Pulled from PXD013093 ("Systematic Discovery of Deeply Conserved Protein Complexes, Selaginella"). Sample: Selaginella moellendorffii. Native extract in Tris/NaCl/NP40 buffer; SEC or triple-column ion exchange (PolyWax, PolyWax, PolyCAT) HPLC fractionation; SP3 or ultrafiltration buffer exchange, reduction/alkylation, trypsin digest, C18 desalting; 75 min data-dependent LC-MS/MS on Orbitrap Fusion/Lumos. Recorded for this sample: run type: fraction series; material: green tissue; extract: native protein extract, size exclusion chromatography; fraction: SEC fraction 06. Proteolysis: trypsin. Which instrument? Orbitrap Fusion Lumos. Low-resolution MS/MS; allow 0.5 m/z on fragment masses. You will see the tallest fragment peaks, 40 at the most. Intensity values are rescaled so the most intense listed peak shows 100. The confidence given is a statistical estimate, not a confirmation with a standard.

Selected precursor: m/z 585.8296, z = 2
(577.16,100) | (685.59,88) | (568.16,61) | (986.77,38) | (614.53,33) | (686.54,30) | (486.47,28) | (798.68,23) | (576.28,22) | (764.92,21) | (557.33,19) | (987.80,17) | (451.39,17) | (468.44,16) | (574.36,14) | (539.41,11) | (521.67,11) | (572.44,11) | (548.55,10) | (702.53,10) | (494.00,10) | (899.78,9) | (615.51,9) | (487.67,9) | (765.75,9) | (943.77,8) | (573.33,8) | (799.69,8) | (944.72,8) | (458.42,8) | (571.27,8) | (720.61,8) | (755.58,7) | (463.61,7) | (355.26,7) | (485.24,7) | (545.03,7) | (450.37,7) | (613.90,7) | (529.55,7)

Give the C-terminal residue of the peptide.
R, arginine.

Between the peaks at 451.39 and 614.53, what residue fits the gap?
A residue mass of 163.06, that of tyrosine (Y), matches the observed gap of 163.14.

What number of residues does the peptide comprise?
It has 10 residues.

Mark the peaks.
451.39 is y3, 614.53 is y4, 685.59 is y5, 798.68 is y6, 899.78 is y7, 450.37 is y7++, 986.77 is y8, 494.00 is y8++, 486.47 is b5, 720.61 is b7, 355.26 is b4-H2O, 468.44 is b5-H2O, 702.53 is b7-H2O, 577.16 is precursor-H2O++, 487.67 is b5 isotope, 615.51 is y4 isotope, 686.54 is y5 isotope, 799.69 is y6 isotope, 987.80 is y8 isotope

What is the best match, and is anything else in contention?
LASTIAYYLR
Reliability: 99%
Close rivals: none

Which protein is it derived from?
Large ribosomal subunit protein uL13c (SELMODRAFT_7665, D8RFI3), residues 18 to 27; it is shared, with other genes numbering 1.

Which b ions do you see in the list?
b5 and b7.